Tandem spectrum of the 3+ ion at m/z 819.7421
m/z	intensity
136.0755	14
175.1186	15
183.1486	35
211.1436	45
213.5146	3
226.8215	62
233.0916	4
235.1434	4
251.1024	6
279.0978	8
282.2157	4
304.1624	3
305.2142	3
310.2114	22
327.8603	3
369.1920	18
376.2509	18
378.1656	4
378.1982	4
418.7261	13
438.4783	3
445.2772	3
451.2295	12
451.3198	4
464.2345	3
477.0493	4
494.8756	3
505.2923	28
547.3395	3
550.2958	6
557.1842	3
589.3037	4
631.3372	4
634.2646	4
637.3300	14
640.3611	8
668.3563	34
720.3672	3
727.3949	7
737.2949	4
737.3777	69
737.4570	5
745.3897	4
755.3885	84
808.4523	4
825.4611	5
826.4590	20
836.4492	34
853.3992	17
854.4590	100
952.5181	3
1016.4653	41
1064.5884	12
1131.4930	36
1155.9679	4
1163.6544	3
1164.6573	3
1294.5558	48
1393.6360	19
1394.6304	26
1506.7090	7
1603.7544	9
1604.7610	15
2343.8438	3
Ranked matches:
#1 [TMTpro]-AEYSVPIVYDYDTSVFER (0.99)
Calculated mass: 2456.2072 Da
Precursor error: -1.1 ppm
Explained intensity: 83%
Cleavages seen: 16 of 17
Source protein: Membrane protein containing HD superfamily hydrolase domain (Bd1486, Q6MMY4)
Position in protein: 111-128
Species: Bdellovibrio bacteriovorus
Precursor neutral mass: 2456.204 Da
Stretches of unproven order: D12-T13
Identified fragments: 175.1186 (y1), 304.1624 (y2), 451.2295 (y3), 550.2958 (y4), 637.3300 (y5), 853.3992 (y7), 1016.4653 (y8), 1131.4930 (y9), 1294.5558 (y10), 1393.6360 (y11), 1506.7090 (y12), 1603.7544 (y13), 376.2509 (b1), 505.2923 (b2), 668.3563 (b3), 755.3885 (b4), 854.4590 (b5), 1064.5884 (b7), 1163.6544 (b8), 720.3672 (y6-H2O), 737.3777 (b4-H2O), 836.4492 (b5-H2O), 640.3611 (a3), 727.3949 (a4), 826.4590 (a5), 183.1486 (internal-PI-CO), 211.1436 (internal-PI), 233.0916 (internal-YS-H2O), 251.1024 (internal-YS), 279.0978 (internal-YD), 310.2114 (internal-VPI), 378.1656 (internal-VYD), 557.1842 (internal-YDYD), 136.0755 (immonium Y), 305.2142 (cleaved tag), 1164.6573 (b8 iso1), 1394.6304 (y11 iso1), 1604.7610 (y13 iso1)

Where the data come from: Sample organism: Bdellovibrio bacteriovorus HD100. Experimental condition: strain: HD100 and K-12 MG1655; material: cell pellet; genotype: wild type; medium: Ca/HEPES buffer. Digest: trypsin. Data were collected on Orbitrap Fusion Lumos.